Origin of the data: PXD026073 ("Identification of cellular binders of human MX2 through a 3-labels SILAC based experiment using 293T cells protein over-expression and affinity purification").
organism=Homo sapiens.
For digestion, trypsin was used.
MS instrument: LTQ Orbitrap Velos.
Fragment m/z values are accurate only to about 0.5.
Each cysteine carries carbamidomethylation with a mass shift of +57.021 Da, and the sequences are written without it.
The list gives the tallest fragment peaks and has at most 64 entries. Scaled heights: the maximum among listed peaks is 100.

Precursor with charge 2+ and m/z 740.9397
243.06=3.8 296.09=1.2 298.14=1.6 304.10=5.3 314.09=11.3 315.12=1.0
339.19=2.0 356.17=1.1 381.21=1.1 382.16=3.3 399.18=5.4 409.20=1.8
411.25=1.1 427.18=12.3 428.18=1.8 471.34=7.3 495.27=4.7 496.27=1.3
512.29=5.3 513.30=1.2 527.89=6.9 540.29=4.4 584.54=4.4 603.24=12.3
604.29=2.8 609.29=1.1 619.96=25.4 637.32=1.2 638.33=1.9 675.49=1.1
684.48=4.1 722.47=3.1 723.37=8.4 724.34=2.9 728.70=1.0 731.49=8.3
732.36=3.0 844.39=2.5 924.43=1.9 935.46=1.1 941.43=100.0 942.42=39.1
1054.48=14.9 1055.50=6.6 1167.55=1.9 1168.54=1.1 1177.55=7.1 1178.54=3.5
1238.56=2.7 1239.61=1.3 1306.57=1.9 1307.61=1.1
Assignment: LEALLPLKGLEER (0.99)
PTMs: none | Theoretical neutral mass: 1479.8661 Da | Intensity explained: 84% | Bond coverage: 8 of 12 | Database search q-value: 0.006 | From protein: Fatty acid synthase (FASN, P49327) | Protein's organism: Homo sapiens | Cleavage: one end was not made by the enzyme | Stretches of unproven order: L7-K8, G9-E11, E12-R13
Explained peaks:
941.43,y8+
942.42,y8+ iso1
619.96,y11++
1054.48,y9+
603.24,y5+
427.18,b4+
314.09,b3+
471.34,y8++
1177.55,b11+
527.89,y9++
1055.50,y9+ iso1
399.18,a4+
304.10,y2+
512.29,a5+
540.29,b5+
584.54,y10++
684.48,y12++
243.06,b2+
1178.54,b11+ iso1
722.47,a7+
604.29,y5+ iso1
1238.56,y11+
844.39,y7+
409.20,b4-H2O+
428.18,b4+ iso1
1239.61,y11+ iso1
637.32,b6+